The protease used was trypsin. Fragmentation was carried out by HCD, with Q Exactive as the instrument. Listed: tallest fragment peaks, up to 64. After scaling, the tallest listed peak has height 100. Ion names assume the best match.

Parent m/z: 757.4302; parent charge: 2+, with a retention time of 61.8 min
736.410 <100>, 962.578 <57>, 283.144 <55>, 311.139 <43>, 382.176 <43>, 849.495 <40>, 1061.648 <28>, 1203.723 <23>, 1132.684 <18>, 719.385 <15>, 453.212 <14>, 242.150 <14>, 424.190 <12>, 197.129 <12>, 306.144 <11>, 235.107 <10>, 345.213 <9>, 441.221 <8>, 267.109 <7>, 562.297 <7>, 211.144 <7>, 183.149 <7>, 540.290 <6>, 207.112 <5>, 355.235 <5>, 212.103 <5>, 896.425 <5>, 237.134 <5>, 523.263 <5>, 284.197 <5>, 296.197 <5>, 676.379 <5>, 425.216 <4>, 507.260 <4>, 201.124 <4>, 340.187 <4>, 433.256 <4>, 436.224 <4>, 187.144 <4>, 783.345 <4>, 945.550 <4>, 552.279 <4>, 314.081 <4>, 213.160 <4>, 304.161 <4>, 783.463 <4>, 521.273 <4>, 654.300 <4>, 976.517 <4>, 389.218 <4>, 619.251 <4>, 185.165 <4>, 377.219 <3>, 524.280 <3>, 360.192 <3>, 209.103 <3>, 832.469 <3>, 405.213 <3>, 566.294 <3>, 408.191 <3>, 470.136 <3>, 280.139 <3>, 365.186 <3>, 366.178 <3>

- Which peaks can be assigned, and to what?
  y2 +ER at 304.161 | y3 +H at 441.221 | y4 +V at 540.290 | y6 +PV at 736.410 | y7 +L at 849.495 | y8 +L at 962.578 | y9 +V at 1061.648 | y10 +A at 1132.684 | y11 +A at 1203.723 | b2 +FY at 311.139 | b3 +A at 382.176 | b4 +A at 453.212 | b5 +V at 552.279 | y3-NH3 at 424.190 | y4-NH3 at 523.263 | y6-NH3 at 719.385 | y6-NH3^2 at 360.192 | y7-NH3 at 832.469 | y8-NH3 at 945.550 | a2 at 283.144 | a4 at 425.216 | internal LP-CO at 183.149 | internal VL-CO at 185.165 | internal PV at 197.129 | internal YA-CO at 207.112 | internal LP at 211.144 | internal VL at 213.160 | internal YA at 235.107 | internal VH at 237.134 | internal AAV at 242.150 | internal HE at 267.109 | internal AVL at 284.197 | internal PVV at 296.197 | internal YAA at 306.144 | internal AAVL at 355.235 | internal VHE at 366.178 | internal YAAV at 405.213 | internal PVVH at 433.256 | internal PVVHE at 562.297

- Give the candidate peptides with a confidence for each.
  FYAAVLLPVVHER
Confidence in the match: confident, 99%

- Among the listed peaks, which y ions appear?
  y2, y3, y4, y6, y7, y8, y9, y10 and y11.

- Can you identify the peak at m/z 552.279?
  That peak, m/z 552.279, is b5: the first 5 residues (FYAAV), charge 1+.

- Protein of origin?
  Bystin (LMXM_29_0480, E9B0H3), residues 280 to 292.

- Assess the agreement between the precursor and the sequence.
  Referenced to the computed m/z of 757.4299, the error is +0.4 ppm.